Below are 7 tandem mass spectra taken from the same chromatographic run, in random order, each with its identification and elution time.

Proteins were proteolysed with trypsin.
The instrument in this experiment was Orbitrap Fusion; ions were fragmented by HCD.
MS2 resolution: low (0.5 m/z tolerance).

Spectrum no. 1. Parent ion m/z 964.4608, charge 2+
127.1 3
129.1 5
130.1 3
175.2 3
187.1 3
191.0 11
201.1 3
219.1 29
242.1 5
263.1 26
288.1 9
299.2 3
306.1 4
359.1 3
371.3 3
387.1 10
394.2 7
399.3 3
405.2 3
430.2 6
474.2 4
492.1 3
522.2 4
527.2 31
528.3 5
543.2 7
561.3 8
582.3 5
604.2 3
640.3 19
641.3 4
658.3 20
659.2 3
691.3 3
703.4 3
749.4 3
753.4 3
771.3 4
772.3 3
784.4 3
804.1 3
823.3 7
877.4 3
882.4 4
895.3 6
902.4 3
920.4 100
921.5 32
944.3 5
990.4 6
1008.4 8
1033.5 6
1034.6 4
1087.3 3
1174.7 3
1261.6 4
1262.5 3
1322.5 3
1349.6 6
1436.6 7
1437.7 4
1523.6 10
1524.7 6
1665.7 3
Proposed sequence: M[Oxidation]ASVSSGMQLPPGFKMPF
Confidence: 0.99
Labelled peaks: 191.0 = a2, 201.1 = b2-H2O, 219.1 = b2, 263.1 = y2, 288.1 = b3-H2O, 306.1 = b3, 387.1 = b4-H2O, 394.2 = y3, 405.2 = b4, 474.2 = b5-H2O, 492.1 = b5, 522.2 = y4, 561.3 = b6-H2O, 823.3 = y7, 877.4 = b9-H2O, 895.3 = b9, 902.4 = y8-H2O, 920.4 = y8, 921.5 = y8 iso1, 990.4 = b10-H2O, 1008.4 = b10, 1033.5 = y9, 1034.6 = y9 iso1, 1349.6 = y12, 1436.6 = y13, 1437.7 = y13 iso1, 1523.6 = y14, 1524.7 = y14 iso1, 1665.7 = b16
Elution time: 90.5 minutes

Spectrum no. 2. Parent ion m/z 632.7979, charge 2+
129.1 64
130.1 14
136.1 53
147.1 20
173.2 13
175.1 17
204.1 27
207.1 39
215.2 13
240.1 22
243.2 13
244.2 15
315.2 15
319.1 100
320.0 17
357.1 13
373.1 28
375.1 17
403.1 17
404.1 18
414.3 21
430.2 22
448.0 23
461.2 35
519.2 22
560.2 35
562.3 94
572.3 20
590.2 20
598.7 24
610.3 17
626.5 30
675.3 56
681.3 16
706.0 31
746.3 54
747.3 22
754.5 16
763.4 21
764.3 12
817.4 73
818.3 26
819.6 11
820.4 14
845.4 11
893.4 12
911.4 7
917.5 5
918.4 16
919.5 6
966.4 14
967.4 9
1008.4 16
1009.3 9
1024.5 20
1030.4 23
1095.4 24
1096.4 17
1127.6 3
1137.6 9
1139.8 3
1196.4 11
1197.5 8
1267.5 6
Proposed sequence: GADTSSADRQTR
Confidence: 0.99
Labelled peaks: 129.1 = b2, 175.1 = y1, 244.2 = b3, 404.1 = y3 or a5, 461.2 = y8(2+), 519.2 = b6, 560.2 = y4, 572.3 = b7-H2O, 590.2 = b7, 675.3 = y5, 746.3 = y6, 747.3 = y6 iso1
Elution time: 20.0 minutes

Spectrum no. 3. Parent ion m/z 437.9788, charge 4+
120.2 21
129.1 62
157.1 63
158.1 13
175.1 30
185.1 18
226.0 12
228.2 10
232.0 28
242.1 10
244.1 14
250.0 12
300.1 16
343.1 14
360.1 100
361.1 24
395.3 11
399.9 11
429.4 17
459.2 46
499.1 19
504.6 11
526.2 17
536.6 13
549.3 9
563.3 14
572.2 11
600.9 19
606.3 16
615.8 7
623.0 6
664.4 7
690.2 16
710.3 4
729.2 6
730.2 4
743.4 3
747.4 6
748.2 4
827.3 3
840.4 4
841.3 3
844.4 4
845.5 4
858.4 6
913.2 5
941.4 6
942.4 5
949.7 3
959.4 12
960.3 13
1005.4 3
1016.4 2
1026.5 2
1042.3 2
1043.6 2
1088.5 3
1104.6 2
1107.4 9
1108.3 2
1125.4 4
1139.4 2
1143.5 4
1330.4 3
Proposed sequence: AIDKAKGGGDETFVQGR
Confidence: 0.99
Labelled peaks: 120.2 = Imm-F, 157.1 = a2 or y1-H2O, 175.1 = y1, 185.1 = b2, 232.0 = y2, 250.0 = b5(2+), 300.1 = b3, 343.1 = y3-NH3 or b7(2+), 360.1 = y3, 361.1 = y3 iso1, 399.9 = b9(2+), 459.2 = y4, 499.1 = b5, 504.6 = y9(2+), 563.3 = b12-H2O(2+), 572.2 = b12(2+), 606.3 = y5, 690.2 = y6-NH3, 1125.4 = b12-H2O, 1143.5 = b12
Elution time: 8.8 minutes

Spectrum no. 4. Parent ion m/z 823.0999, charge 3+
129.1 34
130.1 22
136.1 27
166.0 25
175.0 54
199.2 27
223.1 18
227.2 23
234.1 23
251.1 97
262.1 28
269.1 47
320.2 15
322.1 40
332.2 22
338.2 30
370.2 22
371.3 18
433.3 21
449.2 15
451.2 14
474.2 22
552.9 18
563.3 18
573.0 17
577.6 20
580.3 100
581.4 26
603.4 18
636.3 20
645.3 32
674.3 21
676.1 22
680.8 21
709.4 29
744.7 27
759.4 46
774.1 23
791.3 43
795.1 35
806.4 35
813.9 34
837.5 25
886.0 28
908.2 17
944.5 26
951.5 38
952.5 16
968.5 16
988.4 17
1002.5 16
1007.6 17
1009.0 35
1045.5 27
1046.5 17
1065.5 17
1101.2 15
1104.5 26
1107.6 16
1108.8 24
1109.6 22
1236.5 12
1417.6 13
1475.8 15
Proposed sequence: LHSLPQHYQGAGAGVNGTVPLTHI
Confidence: 0.99
Labelled peaks: 136.1 = Imm-Y, 223.1 = a2, 251.1 = b2, 269.1 = y2, 320.2 = b3-H2O, 338.2 = b3, 370.2 = y3, 433.3 = b4-H2O, 451.2 = b4, 552.9 = b9(2+), 563.3 = b17(3+) or y5-NH3, 580.3 = y5, 581.4 = y5 iso1, 636.3 = b12-H2O(2+), 645.3 = b12(2+), 680.8 = b13(2+), 709.4 = b14(2+), 837.5 = y8, 886.0 = b18-H2O(2+), 944.5 = b19(2+), 951.5 = y9, 952.5 = y9 iso1, 1009.0 = y20(2+), 1065.5 = y21(2+), 1104.5 = b9, 1107.6 = y11, 1417.6 = b14
Elution time: 40.6 minutes

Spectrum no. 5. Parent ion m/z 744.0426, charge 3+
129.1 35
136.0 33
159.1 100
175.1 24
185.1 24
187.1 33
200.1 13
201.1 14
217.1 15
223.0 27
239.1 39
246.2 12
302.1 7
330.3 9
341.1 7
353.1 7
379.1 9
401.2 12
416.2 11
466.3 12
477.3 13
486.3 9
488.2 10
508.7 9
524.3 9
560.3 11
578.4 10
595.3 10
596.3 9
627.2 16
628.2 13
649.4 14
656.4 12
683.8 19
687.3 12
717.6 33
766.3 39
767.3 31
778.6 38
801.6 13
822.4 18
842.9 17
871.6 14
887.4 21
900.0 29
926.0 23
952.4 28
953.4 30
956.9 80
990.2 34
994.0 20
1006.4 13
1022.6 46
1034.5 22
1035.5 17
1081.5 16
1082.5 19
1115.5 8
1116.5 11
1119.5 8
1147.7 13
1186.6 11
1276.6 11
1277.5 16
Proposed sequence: SVGDEVITDKAEVLM[Oxidation]FYAAR
Confidence: 0.99
Labelled peaks: 136.0 = Imm-Y, 159.1 = a2, 175.1 = y1, 187.1 = b2, 246.2 = y2, 341.1 = b4-H2O, 488.2 = b5, 627.2 = y5, 766.3 = y13(2+), 801.6 = b8, 822.4 = y14(2+), 887.4 = y7, 994.0 = y17(2+), 1022.6 = y18(2+), 1115.5 = y9 or b11, 1186.6 = y10
Elution time: 72.4 minutes

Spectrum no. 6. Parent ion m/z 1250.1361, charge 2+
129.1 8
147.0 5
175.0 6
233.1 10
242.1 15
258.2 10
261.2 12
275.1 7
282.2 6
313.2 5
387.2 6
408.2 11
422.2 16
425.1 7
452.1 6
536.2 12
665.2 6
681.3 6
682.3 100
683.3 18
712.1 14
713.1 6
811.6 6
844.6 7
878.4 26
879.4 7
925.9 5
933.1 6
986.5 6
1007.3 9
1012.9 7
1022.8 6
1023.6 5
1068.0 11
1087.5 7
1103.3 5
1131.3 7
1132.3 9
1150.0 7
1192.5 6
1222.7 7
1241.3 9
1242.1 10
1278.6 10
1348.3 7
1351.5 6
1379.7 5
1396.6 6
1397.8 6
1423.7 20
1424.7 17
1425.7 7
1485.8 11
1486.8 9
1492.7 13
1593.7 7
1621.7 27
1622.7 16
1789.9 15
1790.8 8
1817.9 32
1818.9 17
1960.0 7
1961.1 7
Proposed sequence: ISVVGMYRNEETLEPVPYFQK
Confidence: 0.99
Labelled peaks: 129.1 = y1-H2O, 147.0 = y1, 275.1 = y2, 282.2 = b3-H2O, 422.2 = y3, 665.2 = y5-NH3, 682.3 = y5, 683.3 = y5 iso1, 878.4 = y7, 879.4 = y7 iso1, 1007.3 = y8, 1150.0 = y19(2+), 1241.3 = precursor-H2O(2+), 1242.1 = precursor-NH3(2+), 1278.6 = b11, 1351.5 = a12, 1379.7 = b12, 1492.7 = b13, 1621.7 = b14, 1622.7 = b14 iso1, 1789.9 = a16, 1817.9 = b16, 1818.9 = b16 iso1
Elution time: 69.7 minutes

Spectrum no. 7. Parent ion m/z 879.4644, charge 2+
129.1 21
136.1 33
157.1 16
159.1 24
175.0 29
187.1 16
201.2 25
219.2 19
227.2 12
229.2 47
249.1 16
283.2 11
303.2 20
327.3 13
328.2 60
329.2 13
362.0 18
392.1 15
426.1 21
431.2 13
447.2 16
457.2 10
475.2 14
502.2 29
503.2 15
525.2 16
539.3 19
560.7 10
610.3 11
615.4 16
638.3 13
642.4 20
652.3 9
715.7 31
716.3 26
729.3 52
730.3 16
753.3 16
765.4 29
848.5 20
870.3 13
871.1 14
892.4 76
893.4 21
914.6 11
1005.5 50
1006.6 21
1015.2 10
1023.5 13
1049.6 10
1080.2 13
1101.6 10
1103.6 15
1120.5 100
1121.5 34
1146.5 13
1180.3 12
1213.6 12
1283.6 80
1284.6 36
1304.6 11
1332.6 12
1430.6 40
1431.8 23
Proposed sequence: LDVFYDLYNLAQKR
Confidence: 0.99
Labelled peaks: 136.1 = Imm-Y, 157.1 = y1-H2O, 175.0 = y1, 201.2 = a2, 229.2 = b2, 303.2 = y2, 328.2 = b3, 431.2 = y3, 447.2 = a4, 457.2 = b4-H2O, 475.2 = b4, 502.2 = y4, 560.7 = y9(2+), 610.3 = a5, 615.4 = y5, 638.3 = b5, 642.4 = y10(2+), 715.7 = y11(2+), 729.3 = y6, 730.3 = y6 iso1, 753.3 = b6, 765.4 = y12(2+), 870.3 = precursor-H2O(2+), 892.4 = y7, 893.4 = y7 iso1, 1005.5 = y8, 1006.6 = y8 iso1, 1120.5 = y9, 1121.5 = y9 iso1, 1283.6 = y10, 1284.6 = y10 iso1, 1430.6 = y11, 1431.8 = y11 iso1
Elution time: 83.4 minutes